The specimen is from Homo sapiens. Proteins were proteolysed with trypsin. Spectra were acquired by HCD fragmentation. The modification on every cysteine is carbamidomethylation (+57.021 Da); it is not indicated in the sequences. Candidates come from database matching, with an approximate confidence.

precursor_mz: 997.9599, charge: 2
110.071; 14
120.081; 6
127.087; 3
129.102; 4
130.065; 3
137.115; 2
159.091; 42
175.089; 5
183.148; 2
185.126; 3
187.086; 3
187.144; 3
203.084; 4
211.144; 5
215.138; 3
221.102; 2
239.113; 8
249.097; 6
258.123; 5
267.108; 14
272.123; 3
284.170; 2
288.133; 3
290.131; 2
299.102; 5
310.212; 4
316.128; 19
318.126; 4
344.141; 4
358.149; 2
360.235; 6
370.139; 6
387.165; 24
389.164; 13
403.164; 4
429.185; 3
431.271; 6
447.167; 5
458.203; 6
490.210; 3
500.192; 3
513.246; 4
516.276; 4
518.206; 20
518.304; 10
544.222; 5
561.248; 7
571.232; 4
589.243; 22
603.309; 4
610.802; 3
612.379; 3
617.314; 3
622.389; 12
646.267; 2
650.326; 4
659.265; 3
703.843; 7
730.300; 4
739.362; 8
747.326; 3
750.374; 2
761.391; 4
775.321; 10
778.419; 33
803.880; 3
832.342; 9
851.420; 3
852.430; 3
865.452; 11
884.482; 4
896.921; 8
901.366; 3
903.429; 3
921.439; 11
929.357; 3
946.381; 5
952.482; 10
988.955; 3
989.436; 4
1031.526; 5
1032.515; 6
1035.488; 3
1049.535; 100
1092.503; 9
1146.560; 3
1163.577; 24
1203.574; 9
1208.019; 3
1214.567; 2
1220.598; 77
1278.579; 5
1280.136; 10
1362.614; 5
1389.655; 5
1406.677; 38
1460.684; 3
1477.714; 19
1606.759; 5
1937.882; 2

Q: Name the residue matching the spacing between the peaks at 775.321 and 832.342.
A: Gap 57.021: glycine (G), residue mass 57.021.

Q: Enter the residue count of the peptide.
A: Residues: 18.

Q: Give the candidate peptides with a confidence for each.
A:
- AMWEAWGNPSSPYSAGRK (0.99)

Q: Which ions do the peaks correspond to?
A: 129.102 = y1-H2O; 159.091 = imm(W); 175.089 = a2; 203.084 = b2; 258.123 = AW internal; 272.123 = PSS internal; 288.133 = WE-CO internal; 290.131 = MW-CO internal; 316.128 = WE internal; 318.126 = MW internal; 358.149 = WGN internal; 360.235 = y3; 387.165 = WEA internal; 389.164 = b3; 429.185 = AWGN internal; 431.271 = y4; 447.167 = MWE internal; 490.210 = a4; 500.192 = b4-H2O; 518.206 = b4; 518.304 = y5; 561.248 = a5; 571.232 = b5-H2O; 589.243 = b5; 610.802 = y12(2+); 703.843 = y13(2+); 739.362 = y14(2+); 747.326 = a6; 761.391 = y7-NH3; 775.321 = b6; 778.419 = y7; 803.880 = y15(2+); 832.342 = b7; 865.452 = y8; 896.921 = y16(2+); 929.357 = b8-NH3; 946.381 = b8; 952.482 = y9; 988.955 = precursor-H2O(2+); 1031.526 = y10-H2O; 1032.515 = y10-NH3; 1049.535 = y10; 1146.560 = y11-NH3; 1163.577 = y11; 1203.574 = y12-NH3; 1220.598 = y12; 1389.655 = y13-NH3; 1406.677 = y13; 1460.684 = y14-NH3; 1477.714 = y14; 1606.759 = y15

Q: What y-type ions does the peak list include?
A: y3, y4, y5, y7, y8, y9, y10, y11, y12, y13, y14, y15 and y16.